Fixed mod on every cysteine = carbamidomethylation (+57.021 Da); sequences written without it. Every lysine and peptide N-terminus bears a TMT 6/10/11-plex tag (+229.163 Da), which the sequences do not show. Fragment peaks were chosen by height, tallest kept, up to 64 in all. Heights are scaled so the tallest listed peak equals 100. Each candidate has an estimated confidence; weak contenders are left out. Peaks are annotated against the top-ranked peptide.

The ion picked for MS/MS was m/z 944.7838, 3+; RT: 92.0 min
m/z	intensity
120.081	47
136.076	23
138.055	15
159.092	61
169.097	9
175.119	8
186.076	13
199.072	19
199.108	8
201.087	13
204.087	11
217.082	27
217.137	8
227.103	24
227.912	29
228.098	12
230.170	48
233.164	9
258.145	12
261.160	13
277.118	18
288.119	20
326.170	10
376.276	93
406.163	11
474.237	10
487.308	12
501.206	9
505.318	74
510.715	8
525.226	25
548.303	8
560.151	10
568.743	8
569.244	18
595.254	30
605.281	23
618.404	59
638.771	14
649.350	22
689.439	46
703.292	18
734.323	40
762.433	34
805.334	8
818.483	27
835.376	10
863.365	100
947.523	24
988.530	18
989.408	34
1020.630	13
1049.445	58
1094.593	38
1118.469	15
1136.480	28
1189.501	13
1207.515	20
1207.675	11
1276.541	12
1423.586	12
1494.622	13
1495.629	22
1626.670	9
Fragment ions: b(5) (863.365); y(1) (376.276); y(2) (505.318); W immonium (159.092); y(3) (618.404); b(6) (1049.445); cleaved tag (230.170); F immonium (120.081); y(4) (689.439); b(4) (734.323); y(7) (1094.593); b(7) (1136.480); internal-SE (217.082); y(5) (818.483); y(6) (947.523); b(3) (605.281); b(11) M+1 (1495.629); internal-ASE (288.119); b(8) (1207.515); internal-SE-H2O (199.072); internal-FE (277.118); b(7)-H2O (1118.469); internal-EA (201.087); internal-LF (261.160); b(8)-H2O (1189.501); b(11) (1494.622); b(9)-H2O (1276.541); b(10) (1423.586); y(2)-H2O (487.308); y(8) (1207.675); internal-FEE (406.163); a(5) (835.376); b(2) (474.237); internal-LF-CO (233.164)
Interpretation: DEMEEWSASEAMLFEEALEK (prob. 99%)
Mods: only the fixed ones
Molecular formula: C118[13C]8H192N24[15N]2O43S2
Theoretical neutral mass: 2831.3287 Da
Intensity explained: 69%
Backbone bonds with an ion: 17 of 19
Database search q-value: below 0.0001
Protein: Metastasis-associated protein MTA2 (MTA2, O94776)
Protein positions: 263-282
Species: Homo sapiens

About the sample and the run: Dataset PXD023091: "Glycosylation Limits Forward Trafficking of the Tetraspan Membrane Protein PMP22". The sample was sourced from Homo sapiens. The study asks how N-glycosylation and ER quality control factors limit plasma membrane trafficking of PMP22 and its Charcot-Marie-Tooth disease variants. Myc-tagged wild type, glycosylation-deficient N41Q and unstable L16P PMP22 were expressed in HEK293 cells and co-immunoprecipitated with anti-myc beads; interacting proteins were quantified by TMT 6-plex against mock (untagged) controls. Conditions of this sample: strain: HEK293; material: cell lysate; treatment: anti-myc co-immunoprecipitation (PMP22 bait); extract: anti-myc immunoprecipitate; method: TMT 6-plex, MudPIT LC-MS/MS. enzyme=trypsin. MS/MS fragmentation: HCD.